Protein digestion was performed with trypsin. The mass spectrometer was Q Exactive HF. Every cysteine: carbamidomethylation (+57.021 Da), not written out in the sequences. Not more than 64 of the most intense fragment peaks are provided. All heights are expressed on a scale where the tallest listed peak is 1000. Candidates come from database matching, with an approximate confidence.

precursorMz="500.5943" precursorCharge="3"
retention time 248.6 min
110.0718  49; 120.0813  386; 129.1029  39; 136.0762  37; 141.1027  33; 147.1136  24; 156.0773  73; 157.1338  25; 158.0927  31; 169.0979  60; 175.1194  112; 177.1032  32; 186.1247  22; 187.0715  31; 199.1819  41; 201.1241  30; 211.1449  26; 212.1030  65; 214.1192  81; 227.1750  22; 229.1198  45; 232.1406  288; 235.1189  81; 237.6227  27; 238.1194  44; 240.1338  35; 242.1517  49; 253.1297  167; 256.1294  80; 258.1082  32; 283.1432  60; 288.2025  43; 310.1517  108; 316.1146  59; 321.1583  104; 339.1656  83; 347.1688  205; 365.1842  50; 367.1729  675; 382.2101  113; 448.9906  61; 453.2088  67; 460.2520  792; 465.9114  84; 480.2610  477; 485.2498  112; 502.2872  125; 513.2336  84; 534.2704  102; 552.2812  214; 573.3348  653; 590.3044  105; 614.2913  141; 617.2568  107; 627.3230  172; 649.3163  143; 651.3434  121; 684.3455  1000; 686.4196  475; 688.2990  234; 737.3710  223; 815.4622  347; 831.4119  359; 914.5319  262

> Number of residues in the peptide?
Number of residues: 15.

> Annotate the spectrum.
y1 156.0773, y2 253.1297, y3 310.1517, y4 367.1729, y5 480.2610, y6 627.3230, y7 684.3455, y8 831.4119, b2 214.1192, b4 382.2101, y2-H2O 235.1189, b4-NH3 365.1842, b6-H2O 552.2812, b7-H2O 651.3434, a2 186.1247, int(PA-CO) 141.1027, int(PA) 169.0979, int(TV) 201.1241, int(NP) 212.1030, int(PAS-H2O) 238.1194, int(PAS) 256.1294, int(NPA) 283.1432, imm. H 110.0718, imm. F 120.0813

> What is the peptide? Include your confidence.
1) VNPASTVFGFLGGPH: near certain

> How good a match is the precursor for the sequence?
The calculated value is m/z 500.5929, and the resulting error is +2.8 ppm.

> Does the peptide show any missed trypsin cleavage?
None were missed.

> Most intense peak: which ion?
Peak at m/z 684.3455, assigned y7: the last 7 residues (GFLGGPH), charge 1+.

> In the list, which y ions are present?
y1, y2, y3, y4, y5, y6, y7 and y8.